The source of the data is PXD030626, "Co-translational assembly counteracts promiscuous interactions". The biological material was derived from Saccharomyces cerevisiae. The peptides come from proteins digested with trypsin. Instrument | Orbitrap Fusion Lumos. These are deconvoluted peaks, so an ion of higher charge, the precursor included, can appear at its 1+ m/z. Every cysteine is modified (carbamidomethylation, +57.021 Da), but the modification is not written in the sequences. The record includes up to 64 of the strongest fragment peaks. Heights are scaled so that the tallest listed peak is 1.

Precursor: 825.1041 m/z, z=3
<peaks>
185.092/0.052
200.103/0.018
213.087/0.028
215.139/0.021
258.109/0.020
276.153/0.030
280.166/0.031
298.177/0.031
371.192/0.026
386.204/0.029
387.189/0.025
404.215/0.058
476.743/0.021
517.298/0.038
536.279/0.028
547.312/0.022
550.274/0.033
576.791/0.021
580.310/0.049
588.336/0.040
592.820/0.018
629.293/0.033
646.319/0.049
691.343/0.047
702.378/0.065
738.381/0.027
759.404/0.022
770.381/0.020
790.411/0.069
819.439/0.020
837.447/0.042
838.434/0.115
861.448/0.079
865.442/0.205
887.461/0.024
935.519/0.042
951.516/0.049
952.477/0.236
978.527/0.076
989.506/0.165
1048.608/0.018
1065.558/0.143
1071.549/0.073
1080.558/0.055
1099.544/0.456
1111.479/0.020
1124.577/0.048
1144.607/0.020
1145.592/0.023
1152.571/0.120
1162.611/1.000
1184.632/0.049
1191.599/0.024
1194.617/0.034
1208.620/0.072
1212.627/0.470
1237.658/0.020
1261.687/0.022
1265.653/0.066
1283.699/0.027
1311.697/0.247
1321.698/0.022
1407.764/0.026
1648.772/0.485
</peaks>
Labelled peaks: 185.092 (internal PS) | 258.109 (internal QE) | 276.153 (y2) | 280.166 (internal PSI-18) | 298.177 (internal PSI) | 371.192 (internal IQE) | 386.204 (y3-18) | 387.189 (y3-17) | 404.215 (y3) | 476.743 (b9^2+) | 517.298 (y4) | 550.274 (b10^2+) | 580.310 (b5) | 588.336 (y5) | 646.319 (internal PSIYNA) | 702.378 (y6) | 738.381 (b7) | 837.447 (b8) | 865.442 (y7) | 952.477 (b9) | 978.527 (y8) | 1065.558 (y9) | 1071.549 (a10) | 1099.544 (b10) | 1144.607 (y10-18) | 1145.592 (y10-17) | 1162.611 (y10) | 1184.632 (y21-18^2+) | 1194.617 (b11-18) | 1212.627 (b11) | 1261.687 (y11) | 1283.699 (a12) | 1311.697 (b12)
Interpretation: SELLHGTVDFLVPSIYNAIQEK (99%)
Modifications: none; Elemental formula: C113H177N27O35; Monoisotopic mass: 2472.2900 Da; Explained intensity: 67%; Backbone bonds with an ion: 15 of 21; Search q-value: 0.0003; Protein: SED5-binding protein 3 (SFB3, P38810); Residues: 271-292; Species: Saccharomyces cerevisiae